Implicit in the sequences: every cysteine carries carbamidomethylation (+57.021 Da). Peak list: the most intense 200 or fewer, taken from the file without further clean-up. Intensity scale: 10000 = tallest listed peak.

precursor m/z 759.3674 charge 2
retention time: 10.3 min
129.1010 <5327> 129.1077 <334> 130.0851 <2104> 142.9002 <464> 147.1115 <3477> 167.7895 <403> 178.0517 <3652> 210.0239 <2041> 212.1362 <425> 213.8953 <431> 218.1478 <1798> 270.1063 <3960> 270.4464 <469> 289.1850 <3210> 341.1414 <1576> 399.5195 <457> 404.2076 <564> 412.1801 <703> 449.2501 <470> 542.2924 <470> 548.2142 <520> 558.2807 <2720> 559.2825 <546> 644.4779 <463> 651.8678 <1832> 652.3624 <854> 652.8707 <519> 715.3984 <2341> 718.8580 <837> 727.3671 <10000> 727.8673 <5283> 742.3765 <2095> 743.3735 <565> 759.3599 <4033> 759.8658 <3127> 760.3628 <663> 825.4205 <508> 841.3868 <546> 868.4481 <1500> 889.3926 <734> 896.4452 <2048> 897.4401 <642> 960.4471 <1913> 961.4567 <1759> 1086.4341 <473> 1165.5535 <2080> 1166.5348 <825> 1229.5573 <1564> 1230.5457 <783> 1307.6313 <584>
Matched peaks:
* 129.1010 = y1-H2O
* 130.0851 = y1-NH3
* 147.1115 = y1
* 218.1478 = y2
* 270.1063 = PGD internal
* 289.1850 = y3
* 341.1414 = APGD internal
* 404.2076 = y4
* 412.1801 = PGDAA internal
* 542.2924 = b5
* 558.2807 = y6
* 559.2825 = y6 iso1
* 727.3671 = precursor-CH4SO(2+)
* 727.8673 = precursor-CH4SO(2+) iso1
* 742.3765 = b7
* 743.3735 = b7 iso1
* 759.3599 = precursor(2+)
* 759.8658 = precursor(2+) iso1
* 760.3628 = precursor(2+) iso2
* 896.4452 = b9-CH4SO
* 960.4471 = b9
* 961.4567 = b9 iso1
* 1165.5535 = b12-CH4SO
* 1229.5573 = b12
* 1230.5457 = y13-H2O
Proposed sequence: RLTGNAEM[+15.9949]APGDAAK
Estimated probability: 90%
Alternative assignments: none close
Modifications: oxidation on M8; Formula: C61H104N20O23S; Mass error: -6.7 ppm; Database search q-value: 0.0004; Protein match: Large ribosomal subunit protein bL35 (rpmI, O88059); Stretches of unproven order: R1-N5, A6-E7, M8-A9, P10-G11

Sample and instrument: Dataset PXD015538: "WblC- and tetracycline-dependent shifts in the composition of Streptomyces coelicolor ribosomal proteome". In terms of species, the sample is from Streptomyces coelicolor A3(2). Sample details: strain: A3(2); material: 70S ribosome fraction; genotype: wblC deletion mutant; treatment: tetracycline; dose: 0.25 µg/ml; time: 2 h. Enzyme: trypsin. For these measurements the instrument was Q Exactive and fragmentation was done by HCD.